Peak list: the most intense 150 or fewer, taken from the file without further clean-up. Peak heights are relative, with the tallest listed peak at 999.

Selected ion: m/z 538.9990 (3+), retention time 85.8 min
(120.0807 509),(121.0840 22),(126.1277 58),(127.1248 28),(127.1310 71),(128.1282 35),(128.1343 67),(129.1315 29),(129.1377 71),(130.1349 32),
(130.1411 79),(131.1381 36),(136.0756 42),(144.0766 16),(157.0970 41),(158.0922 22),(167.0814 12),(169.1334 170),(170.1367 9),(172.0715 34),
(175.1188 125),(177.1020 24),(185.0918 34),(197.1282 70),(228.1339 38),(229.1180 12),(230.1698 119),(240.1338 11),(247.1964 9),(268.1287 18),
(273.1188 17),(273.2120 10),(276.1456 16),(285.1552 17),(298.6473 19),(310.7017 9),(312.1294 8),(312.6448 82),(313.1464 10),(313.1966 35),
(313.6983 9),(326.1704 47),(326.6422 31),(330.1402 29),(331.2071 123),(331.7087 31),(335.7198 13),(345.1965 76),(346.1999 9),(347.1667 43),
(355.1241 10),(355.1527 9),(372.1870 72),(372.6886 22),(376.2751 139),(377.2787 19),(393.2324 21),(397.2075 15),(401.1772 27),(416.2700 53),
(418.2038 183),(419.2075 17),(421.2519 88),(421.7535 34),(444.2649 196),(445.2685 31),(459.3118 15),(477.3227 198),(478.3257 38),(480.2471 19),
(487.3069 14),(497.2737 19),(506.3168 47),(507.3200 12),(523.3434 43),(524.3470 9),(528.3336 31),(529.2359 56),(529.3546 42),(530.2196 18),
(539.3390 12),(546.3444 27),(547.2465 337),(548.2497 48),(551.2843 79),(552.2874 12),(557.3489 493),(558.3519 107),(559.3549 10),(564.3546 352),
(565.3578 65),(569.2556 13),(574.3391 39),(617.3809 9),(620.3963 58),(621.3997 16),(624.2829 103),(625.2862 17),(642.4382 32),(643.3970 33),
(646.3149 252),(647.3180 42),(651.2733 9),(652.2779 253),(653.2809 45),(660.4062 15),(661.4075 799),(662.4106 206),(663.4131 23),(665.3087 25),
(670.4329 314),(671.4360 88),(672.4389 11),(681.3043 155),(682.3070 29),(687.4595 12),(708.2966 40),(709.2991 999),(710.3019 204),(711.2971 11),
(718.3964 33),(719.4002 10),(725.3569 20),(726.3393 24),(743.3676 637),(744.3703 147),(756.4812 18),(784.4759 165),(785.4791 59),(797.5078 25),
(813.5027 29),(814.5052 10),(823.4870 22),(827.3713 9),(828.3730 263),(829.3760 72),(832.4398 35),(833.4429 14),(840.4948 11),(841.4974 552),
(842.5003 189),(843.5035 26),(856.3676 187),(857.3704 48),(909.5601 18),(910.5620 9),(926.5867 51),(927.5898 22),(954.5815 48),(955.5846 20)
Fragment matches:
| m/z | ion |
|---|---|
| 376.28 | y1 |
| 477.32 | y2 |
| 564.35 | y3 |
| 661.41 | y4 |
| 331.21 | y4++ |
| 345.20 | b1 |
| 444.26 | b2 |
| 557.35 | b3 |
| 670.43 | b4 |
| 784.48 | b5 |
| 841.50 | b6 |
| 954.58 | b7 |
| 459.31 | y2-H2O |
| 546.34 | y3-H2O |
| 643.40 | y4-H2O |
| 756.48 | y5-H2O |
| 813.50 | y6-H2O |
| 823.49 | b6-H2O |
| 416.27 | a2 |
| 529.35 | a3 |
| 642.44 | a4 |
| 926.59 | a7 |
| 285.16 | LNG internal |
| 230.17 | tag ion |
| 126.13 | reporter ion |
| 127.12 | reporter ion |
| 127.13 | reporter ion |
| 128.13 | reporter ion |
| 128.13 | reporter ion |
| 129.13 | reporter ion |
| 129.14 | reporter ion |
| 130.13 | reporter ion |
| 130.14 | reporter ion |
| 131.14 | reporter ion |
| 331.71 | y4++ isotope |
| 346.20 | b1 isotope |
| 377.28 | y1 isotope |
| 445.27 | b2 isotope |
| 478.33 | y2 isotope |
| 558.35 | b3 isotope |
| 559.35 | b3 2nd isotope |
| 565.36 | y3 isotope |
| 662.41 | y4 isotope |
| 663.41 | y4 2nd isotope |
| 671.44 | b4 isotope |
| 672.44 | b4 2nd isotope |
| 785.48 | b5 isotope |
| 814.51 | y6-H2O isotope |
| 842.50 | b6 isotope |
| 843.50 | b6 2nd isotope |
| 927.59 | a7 isotope |
| 955.58 | b7 isotope |
Call: [TMT6plex]-DVLLNGLPSTK[TMT6plex]
Reliability: 99%
Other candidates: none in contention
PTMs: a TMT 6/10/11-plex tag on the N-terminus and a TMT 6/10/11-plex tag on K11
Molecular formula: C67[13C]8H129N15[15N]2O21
Monoisotopic mass: 1613.9758 Da
Intensity explained: 44%
Bond coverage: 10 of 10
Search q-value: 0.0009
Protein match: 4-hydroxyphenylpyruvate dioxygenase (Hpd, Q9VPF3)
Protein positions: 166-176
Taxon: Drosophila melanogaster

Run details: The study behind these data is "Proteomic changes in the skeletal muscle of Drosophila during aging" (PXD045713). organism=Drosophila melanogaster. Protein cleavage by trypsin. MS2 spectra: HCD, acquired on Orbitrap Fusion.